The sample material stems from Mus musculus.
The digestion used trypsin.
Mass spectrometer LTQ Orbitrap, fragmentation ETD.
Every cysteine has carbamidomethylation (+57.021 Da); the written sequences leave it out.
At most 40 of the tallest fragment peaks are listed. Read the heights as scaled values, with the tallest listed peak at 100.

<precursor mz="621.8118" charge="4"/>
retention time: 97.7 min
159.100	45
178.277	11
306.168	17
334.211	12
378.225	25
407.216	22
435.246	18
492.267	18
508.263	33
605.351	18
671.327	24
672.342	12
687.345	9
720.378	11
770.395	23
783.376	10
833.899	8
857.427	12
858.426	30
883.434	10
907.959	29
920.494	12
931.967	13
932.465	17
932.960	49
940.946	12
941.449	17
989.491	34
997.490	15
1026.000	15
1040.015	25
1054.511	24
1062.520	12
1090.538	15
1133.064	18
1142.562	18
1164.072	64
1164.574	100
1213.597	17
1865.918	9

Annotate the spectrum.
{"687.345": "y5", "159.100": "z1", "306.168": "z2", "407.216": "z3", "508.263": "z4", "671.327": "z5", "770.395": "z6", "857.427": "z7", "1142.562": "z10", "783.376": "z14 2+", "833.899": "z15 2+", "883.434": "z16 2+", "940.946": "z17 2+", "997.490": "z18 2+", "1026.000": "z19 2+", "1054.511": "z20 2+", "378.225": "c3", "435.246": "c4", "492.267": "c5", "605.351": "c6", "720.378": "c7", "920.494": "c9", "672.342": "c13 2+", "858.426": "c17 2+", "907.959": "c18 2+", "989.491": "c19 2+", "1040.015": "c20 2+", "1090.538": "c21 2+", "1164.072": "c22 2+", "941.449": "z17 2+ 13C", "1164.574": "c22 2+ 13C"}

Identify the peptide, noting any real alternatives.
- GFRGGLDVTHGQTGVESVYTTFR - 99%

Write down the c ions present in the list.
c3, c4, c5, c6, c7, c9, c13, c17, c18, c19, c20, c21 and c22.

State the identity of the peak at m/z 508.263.
The peak at m/z 508.263 belongs to z4, i.e. the last 4 residues (TTFR), charge 1+.

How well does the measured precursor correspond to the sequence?
The calculated m/z comes out at 621.8121, for an error of -0.5 ppm.

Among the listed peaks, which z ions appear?
z1, z2, z3, z4, z5, z6, z7, z10, z14, z15, z16, z17, z18, z19 and z20.